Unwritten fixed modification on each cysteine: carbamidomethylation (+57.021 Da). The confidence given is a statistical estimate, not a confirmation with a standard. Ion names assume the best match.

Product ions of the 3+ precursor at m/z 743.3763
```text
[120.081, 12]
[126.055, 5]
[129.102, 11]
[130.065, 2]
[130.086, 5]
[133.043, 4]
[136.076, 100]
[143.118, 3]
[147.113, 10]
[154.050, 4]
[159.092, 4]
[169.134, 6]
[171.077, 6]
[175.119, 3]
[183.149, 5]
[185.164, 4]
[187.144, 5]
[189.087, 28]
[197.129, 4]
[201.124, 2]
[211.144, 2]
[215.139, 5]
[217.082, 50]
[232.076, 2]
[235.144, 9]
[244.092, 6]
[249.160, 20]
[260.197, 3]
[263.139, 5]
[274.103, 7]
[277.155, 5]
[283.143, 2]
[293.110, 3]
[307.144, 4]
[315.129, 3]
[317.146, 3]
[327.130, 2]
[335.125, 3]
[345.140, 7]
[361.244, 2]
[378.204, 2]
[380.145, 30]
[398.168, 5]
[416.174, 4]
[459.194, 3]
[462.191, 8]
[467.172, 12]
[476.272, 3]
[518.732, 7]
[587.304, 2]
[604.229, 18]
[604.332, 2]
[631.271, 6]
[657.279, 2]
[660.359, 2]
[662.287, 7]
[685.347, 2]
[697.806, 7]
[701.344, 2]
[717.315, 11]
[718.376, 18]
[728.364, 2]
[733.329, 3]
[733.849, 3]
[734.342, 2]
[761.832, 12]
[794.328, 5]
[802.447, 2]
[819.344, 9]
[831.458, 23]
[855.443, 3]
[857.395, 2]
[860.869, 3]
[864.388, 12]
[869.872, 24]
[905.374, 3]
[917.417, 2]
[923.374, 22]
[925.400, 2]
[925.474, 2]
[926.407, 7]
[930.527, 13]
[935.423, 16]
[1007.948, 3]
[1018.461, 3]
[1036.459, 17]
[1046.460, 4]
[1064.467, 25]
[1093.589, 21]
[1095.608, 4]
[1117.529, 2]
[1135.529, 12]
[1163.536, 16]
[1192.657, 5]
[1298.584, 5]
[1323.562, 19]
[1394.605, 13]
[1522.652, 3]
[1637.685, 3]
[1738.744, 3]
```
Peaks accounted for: 147.113 is y_1; 260.197 is y_2; 361.244 is y_3; 476.272 is y_4; 604.332 is y_5; 718.376 is y_6; 831.458 is y_7; 930.527 is y_8; 1093.589 is y_9; 1192.657 is y_10; 631.271 is b_7; 794.328 is b_8; 923.374 is b_9; 462.191 is b_9++; 1036.459 is b_10; 518.732 is b_10++; 1135.529 is b_11; 1298.584 is b_12; 129.102 is y_1-H2O; 130.086 is y_1-NH3; 587.304 is y_5-NH3; 701.344 is y_6-NH3; 855.443 is y_14-NH3++; 283.143 is b_3-H2O; 244.092 is int. GGE; 327.130 is int. QDT-H2O; 345.140 is int. QDT; 136.076 is imm(Y)
First choice: N[+0.9840]GKSGGEYELVYVLNQDTIK - 95%
Modified residues: deamidation on N1 | Chemical formula: C98H154N24O35 | Theoretical neutral mass: 2227.1008 Da | Precursor mass error: +2.8 ppm | Explained intensity: 38% | Residues the ladder does not order: N1-E7

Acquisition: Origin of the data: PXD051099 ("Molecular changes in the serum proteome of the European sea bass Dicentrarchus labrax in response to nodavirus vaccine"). Sample organism: Dicentrarchus labrax. Conditions of this sample: material: blood serum. Peptides were produced with trypsin as the protease. Acquisition instrument: Orbitrap Exploris 480.